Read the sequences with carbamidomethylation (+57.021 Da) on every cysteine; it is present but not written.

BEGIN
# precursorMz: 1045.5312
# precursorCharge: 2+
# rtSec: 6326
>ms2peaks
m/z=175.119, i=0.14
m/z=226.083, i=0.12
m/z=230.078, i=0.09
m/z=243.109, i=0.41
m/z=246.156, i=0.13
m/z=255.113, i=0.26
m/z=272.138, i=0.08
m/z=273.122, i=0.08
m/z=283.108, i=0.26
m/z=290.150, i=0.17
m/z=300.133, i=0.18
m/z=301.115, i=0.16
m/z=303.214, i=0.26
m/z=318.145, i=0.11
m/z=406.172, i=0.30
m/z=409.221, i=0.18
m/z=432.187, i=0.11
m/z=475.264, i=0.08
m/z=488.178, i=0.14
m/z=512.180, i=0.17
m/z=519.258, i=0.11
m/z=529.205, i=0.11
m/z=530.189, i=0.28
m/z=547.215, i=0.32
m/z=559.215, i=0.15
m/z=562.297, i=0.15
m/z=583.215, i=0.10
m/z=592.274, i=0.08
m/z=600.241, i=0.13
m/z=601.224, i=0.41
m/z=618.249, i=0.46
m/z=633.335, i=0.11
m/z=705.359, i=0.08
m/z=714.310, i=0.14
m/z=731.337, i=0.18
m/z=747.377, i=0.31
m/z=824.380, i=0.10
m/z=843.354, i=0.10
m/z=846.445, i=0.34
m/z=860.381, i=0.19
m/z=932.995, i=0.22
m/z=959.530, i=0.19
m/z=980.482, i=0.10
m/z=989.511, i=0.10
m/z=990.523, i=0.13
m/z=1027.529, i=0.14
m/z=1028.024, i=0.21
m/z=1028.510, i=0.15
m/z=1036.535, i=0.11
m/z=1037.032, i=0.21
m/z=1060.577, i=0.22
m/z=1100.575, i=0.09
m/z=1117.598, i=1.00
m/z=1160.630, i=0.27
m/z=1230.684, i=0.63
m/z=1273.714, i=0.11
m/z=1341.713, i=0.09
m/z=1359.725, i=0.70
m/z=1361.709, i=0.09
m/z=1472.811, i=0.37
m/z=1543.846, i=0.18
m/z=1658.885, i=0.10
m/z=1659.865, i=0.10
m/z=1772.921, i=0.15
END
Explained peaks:
mz,ion
230.078,internal ND
272.138,internal DR
273.122,internal NAS
290.150,a2
300.133,b2-H2O
301.115,internal NDA
303.214,y2
318.145,b2
432.187,b3
475.264,y4
529.205,b4-H2O
530.189,b4-NH3
547.215,b4
562.297,y5
600.241,b5-H2O
601.224,b5-NH3
618.249,b5
633.335,y6
714.310,b6-NH3
731.337,b6
747.377,y7
843.354,b7-NH3
846.445,y8
860.381,b7
959.530,y9
1036.535,precursor-H2O(2+)
1037.032,precursor-H2O(2+) M+1
1060.577,y10
1100.575,y11-NH3
1117.598,y11
1230.684,y12
1341.713,y13-H2O
1359.725,y13
1472.811,y14
1543.846,y15
1658.885,y16
1772.921,y17
Plausible peptides:
1. [Acetyl]-QFNDALELGTIVNASGDRK (confidence 0.40)
2. something else (confidence 0.60)
Precursor neutral mass: 2089.048 Da

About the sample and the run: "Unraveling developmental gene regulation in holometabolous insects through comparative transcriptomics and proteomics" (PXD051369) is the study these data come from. Source organism: Bombyx mori. The sample: material: whole animal; time: egg, freshly laid (white); stage: egg. Protease: trypsin. Tandem mass spectra were obtained on Orbitrap Exploris 480 by means of HCD fragmentation.